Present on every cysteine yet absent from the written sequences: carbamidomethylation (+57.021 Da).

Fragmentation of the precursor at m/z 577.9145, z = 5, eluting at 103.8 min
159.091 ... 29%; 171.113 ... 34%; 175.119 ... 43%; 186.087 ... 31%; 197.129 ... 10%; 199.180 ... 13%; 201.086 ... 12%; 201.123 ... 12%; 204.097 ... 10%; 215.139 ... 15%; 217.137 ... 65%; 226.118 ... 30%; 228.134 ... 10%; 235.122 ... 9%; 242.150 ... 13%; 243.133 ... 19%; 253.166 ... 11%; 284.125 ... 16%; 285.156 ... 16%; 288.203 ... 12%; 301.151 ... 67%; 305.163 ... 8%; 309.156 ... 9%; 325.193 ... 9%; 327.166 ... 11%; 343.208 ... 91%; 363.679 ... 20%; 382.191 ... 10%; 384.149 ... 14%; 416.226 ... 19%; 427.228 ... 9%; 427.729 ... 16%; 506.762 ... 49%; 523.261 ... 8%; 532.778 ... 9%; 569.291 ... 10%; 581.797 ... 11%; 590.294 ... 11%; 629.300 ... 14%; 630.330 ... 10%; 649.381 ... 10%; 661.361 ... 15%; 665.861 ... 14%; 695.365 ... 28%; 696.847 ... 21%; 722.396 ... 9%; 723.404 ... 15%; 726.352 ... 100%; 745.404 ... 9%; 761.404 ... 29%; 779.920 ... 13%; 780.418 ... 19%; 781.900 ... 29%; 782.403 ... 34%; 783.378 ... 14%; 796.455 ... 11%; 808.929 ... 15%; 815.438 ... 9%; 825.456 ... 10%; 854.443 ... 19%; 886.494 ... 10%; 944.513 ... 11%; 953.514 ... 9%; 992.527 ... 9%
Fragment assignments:
- y1, 175.119
- y3, 343.208
- y6, 629.300
- y7, 726.352
- y7^2+, 363.679
- y8, 854.443
- y8^2+, 427.729
- y9, 953.514
- y14^2+, 761.404
- y15^2+, 825.456
- b3, 382.191
- y10-H2O^2+, 532.778
- b12-H2O^2+, 722.396
- a2, 217.137
- int. DPA, 284.125
- int. PTQ-H2O, 309.156
- int. PTQ, 327.166
- int. PGND, 384.149
- int. PTQLE, 569.291
- Imm-W, 159.091
Candidate sequences:
#1 MIHKNWAELIKPTQLEVKPGNDPAR	fairly high
PTMs: none
Molecular formula: C129H209N37O36S
Monoisotopic mass: 2884.5382 Da
Matched intensity: 42%
Bond coverage: 9 of 24
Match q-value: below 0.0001
Protein: DNA-directed RNA polymerase subunit alpha (rpoA, Q5LW32)
Protein positions: 1-25
Species: Ruegeria pomeroyi

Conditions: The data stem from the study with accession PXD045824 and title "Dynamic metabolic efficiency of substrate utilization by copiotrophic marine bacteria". Organisms in this study: Alteromonas macleodii and Ruegeria pomeroyi DSS-3. Recorded for this sample: strain: DSS-3; material: cells; medium: glucose + acetate. The proteins had been digested by trypsin. The instrument in this experiment was Orbitrap Fusion.